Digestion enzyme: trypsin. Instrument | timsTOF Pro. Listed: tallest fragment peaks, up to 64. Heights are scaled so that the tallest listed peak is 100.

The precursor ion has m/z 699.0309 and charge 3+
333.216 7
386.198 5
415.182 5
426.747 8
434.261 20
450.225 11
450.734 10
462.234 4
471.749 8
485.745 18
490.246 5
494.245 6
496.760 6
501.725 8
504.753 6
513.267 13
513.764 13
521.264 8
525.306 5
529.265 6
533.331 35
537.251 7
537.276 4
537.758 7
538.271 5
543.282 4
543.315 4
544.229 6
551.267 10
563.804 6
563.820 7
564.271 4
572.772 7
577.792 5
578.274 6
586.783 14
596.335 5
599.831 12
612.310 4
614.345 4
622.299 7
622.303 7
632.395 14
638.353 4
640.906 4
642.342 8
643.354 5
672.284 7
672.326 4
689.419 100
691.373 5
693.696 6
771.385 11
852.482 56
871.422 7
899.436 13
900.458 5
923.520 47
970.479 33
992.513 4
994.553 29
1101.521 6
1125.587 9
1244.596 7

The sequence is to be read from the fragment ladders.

The precursor has m/z 699.0309 and charge 3+, which gives a neutral mass of 2094.071 Da.

y series from the C-terminal end, starting value H2O + H+ (19.018):
y? 333.216: +314.198 = residues left unassigned
y? 434.261: +101.045 = T
y? 533.331: +99.070 = V
y? 632.395: +99.064 = V
y? 689.419: +57.024 = G
y? 852.482: +163.063 = Y
y? 923.520: +71.038 = A
y? 994.553: +71.033 = A
y? 1125.587: +131.034 = M
From the last y ion up to MH+: 969.49 = residues left unassigned

The b ions, taken from the N-terminus, build up from a proton (1.007):
b? 529.265: +528.258 = residues left unassigned
b? 642.342: +113.077 = L/I
b? 771.385: +129.043 = E
b? 899.436: +128.051 = Q
b? 970.479: +71.043 = A
b? 1101.521: +131.042 = M

Reading, N- to C-terminus: <528.258>LEQAMAAYGVVT<314.198> (unresolved stretches are given as masses). Each L may be isoleucine.

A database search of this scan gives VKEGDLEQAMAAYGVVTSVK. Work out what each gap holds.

VKEGD weighs 528.254, for the gap of 528.258.
SVK weighs 314.195, for the gap of 314.198.
The peptide's calculated mass is 2094.067 Da.

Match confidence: high, 99%
Ion assignments: 333.216 = y3, 434.261 = y4, 533.331 = y5, 632.395 = y6, 689.419 = y7, 852.482 = y8, 426.747 = y8++, 923.520 = y9, 994.553 = y10, 1125.587 = y11, 529.265 = b5, 642.342 = b6, 771.385 = b7, 386.198 = b7++, 899.436 = b8, 450.225 = b8++, 970.479 = b9, 485.745 = b9++, 1101.521 = b10, 551.267 = b10++, 586.783 = b11++, 622.303 = b12++, 578.274 = b11-NH3++, 415.182 = int. EGDL